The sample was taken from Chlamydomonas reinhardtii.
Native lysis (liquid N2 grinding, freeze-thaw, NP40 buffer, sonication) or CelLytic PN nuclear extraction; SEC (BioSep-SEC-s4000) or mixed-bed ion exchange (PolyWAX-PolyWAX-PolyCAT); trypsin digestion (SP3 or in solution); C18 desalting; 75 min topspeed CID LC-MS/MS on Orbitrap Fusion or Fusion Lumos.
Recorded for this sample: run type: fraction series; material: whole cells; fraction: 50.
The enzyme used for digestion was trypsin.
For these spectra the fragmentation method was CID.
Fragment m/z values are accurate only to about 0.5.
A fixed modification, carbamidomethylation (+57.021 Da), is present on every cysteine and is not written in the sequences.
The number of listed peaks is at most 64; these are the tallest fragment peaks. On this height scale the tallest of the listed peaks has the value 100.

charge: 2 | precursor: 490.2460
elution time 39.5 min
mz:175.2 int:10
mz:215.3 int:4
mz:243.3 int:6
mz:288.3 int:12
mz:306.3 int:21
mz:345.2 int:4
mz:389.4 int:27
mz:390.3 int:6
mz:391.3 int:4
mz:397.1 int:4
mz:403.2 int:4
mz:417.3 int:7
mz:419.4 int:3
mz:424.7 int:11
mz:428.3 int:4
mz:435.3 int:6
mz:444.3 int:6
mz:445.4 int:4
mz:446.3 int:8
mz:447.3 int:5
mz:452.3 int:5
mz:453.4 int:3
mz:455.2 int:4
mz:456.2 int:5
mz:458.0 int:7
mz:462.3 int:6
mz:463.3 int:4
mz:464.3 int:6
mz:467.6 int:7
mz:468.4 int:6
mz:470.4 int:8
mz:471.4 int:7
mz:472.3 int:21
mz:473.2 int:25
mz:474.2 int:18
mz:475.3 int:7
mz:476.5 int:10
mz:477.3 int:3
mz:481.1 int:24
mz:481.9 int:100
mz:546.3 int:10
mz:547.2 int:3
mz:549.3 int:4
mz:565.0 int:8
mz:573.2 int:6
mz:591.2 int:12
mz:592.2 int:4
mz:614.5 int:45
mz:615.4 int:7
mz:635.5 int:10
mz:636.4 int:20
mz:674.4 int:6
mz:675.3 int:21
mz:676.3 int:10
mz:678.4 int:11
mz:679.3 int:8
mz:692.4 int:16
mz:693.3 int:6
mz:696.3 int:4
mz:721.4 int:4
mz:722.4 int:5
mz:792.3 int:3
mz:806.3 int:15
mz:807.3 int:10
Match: DGDGFVTLR [secure]
Modified residues: none
Chemical formula: C42H66N12O15
Explained intensity: 20%
Cleavages seen: 3 of 8
Protein: EF-hand domain-containing protein (CHLRE_02g111700v5, A8I368)
Position in protein: 151-159
Matched peaks: 175.2 y1, 288.3 y2 or b3, 345.2 b4, 389.4 y3, 390.3 y3 M+1, 470.4 y4-H2O, 481.1 p-H2O²⁺, 573.2 b6-H2O, 591.2 b6, 592.2 b6 M+1, 635.5 y5, 692.4 b7 or y6